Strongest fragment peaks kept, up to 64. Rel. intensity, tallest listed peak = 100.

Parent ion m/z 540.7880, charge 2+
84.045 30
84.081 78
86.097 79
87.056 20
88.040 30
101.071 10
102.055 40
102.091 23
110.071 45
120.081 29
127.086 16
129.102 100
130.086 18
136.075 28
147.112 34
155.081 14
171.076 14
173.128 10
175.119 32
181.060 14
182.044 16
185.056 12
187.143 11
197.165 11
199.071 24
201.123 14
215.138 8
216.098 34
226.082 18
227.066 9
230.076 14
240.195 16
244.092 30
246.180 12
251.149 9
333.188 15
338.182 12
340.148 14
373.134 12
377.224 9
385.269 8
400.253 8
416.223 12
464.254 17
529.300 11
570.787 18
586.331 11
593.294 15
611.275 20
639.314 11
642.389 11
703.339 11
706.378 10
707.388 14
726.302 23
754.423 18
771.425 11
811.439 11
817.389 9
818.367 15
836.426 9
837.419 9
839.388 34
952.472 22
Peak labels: 175.119: y1 +R, 333.188: y3 +SA, 611.275: y5 +YD, 726.302: y6 +D, 839.388: y7 +I, 952.472: y8 +L, 216.098: y4-NH3 2+, 84.081: imm(K-NH3), 86.097: imm(L/I), 88.040: imm(D), 136.075: imm(Y)
Peptide: KLIDYDSAR (confident)
Chemical formula: C47H77N13O16
Calculated mass: 1079.5611 Da
Bonds covered: 6 of 8
Source protein: Amphiphysin isoform X1 (amph, A0A8M3AXC2)
Residues: 141-149
Species: Danio rerio
Precursor neutral mass: 1079.561 Da
Likely co-fragmented peptide: NEELEAM[Oxidation]VK [z=2] - 147.112: y1, 244.092: b2, 246.180: y2, 373.134: b3, 464.254: y4, 593.294: y5, 706.378: y6

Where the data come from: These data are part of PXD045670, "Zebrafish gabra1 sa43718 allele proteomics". Taxonomy: Danio rerio. Conditions of this sample: material: whole brain homogenate. Protease used: trypsin. The instrument used was Q Exactive.